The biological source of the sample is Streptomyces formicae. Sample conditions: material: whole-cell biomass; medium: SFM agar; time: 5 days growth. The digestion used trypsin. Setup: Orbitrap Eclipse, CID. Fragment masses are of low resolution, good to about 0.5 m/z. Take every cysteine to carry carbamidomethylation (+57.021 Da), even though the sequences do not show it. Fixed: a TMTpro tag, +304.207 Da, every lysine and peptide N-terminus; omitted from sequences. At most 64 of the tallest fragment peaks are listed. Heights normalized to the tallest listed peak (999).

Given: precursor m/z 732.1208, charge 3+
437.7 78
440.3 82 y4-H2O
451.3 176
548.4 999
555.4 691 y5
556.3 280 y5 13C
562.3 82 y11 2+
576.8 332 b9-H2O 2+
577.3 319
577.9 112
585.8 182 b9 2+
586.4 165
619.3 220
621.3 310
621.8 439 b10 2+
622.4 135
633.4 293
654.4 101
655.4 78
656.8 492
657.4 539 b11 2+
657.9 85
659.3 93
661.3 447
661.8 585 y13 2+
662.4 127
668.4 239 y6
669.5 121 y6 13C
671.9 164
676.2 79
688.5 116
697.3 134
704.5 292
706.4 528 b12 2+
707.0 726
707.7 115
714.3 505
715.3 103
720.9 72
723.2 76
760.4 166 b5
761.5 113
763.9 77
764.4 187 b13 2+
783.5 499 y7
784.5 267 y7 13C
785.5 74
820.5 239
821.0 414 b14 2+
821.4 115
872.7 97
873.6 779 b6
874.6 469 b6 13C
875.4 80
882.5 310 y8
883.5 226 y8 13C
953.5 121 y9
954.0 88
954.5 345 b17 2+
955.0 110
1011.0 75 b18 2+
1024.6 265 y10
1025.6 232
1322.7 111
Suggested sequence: LTIGAIPTVAAVDLPAVLR
Chance of being right: 0.99
Monoisotopic mass: 2193.3421 Da
Protein: Transcriptional regulator, LysR family (KY5_7624c, A0A291QM72)
Location: 88-106
Species: Streptomyces formicae
Measured neutral mass: 2193.341 Da
Order taken from the database: L1-A5, P7-T8, P15-V17